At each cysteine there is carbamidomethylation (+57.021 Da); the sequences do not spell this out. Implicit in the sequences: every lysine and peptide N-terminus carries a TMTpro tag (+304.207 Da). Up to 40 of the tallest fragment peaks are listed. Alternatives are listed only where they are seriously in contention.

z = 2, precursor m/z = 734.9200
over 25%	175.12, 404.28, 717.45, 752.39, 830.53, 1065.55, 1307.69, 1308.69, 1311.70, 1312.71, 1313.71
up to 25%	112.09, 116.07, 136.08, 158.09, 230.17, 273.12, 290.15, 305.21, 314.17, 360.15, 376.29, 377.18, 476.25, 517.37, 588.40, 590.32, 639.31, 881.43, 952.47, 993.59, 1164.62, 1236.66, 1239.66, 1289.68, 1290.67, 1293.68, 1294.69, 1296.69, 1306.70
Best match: VLAELYVSDR
Match confidence: firm
PTMs: only the fixed ones; Bonds covered: 9 of 9; Protein: Asparagine--tRNA ligase, cytoplasmic (NARS1, O43776); Location: 2-11; Residues whose order the peaks leave open: none
Ions assigned: {"175.12": "y1", "290.15": "y2", "377.18": "y3", "476.25": "y4", "639.31": "y5", "752.39": "y6", "881.43": "y7", "952.47": "y8", "1065.55": "y9", "404.28": "b1", "517.37": "b2", "588.40": "b3", "717.45": "b4", "830.53": "b5", "993.59": "b6", "158.09": "y1-NH3", "273.12": "y2-NH3", "360.15": "y3-NH3", "376.29": "a1", "314.17": "internal LAE", "112.09": "immonium R-NH3", "136.08": "immonium Y", "305.21": "intact tag"}

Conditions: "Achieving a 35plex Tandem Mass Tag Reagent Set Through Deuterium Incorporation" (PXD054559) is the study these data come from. Sample organism: Homo sapiens. Experimental condition: material: cells. Enzyme used for proteolysis: trypsin. Fragmentation: HCD.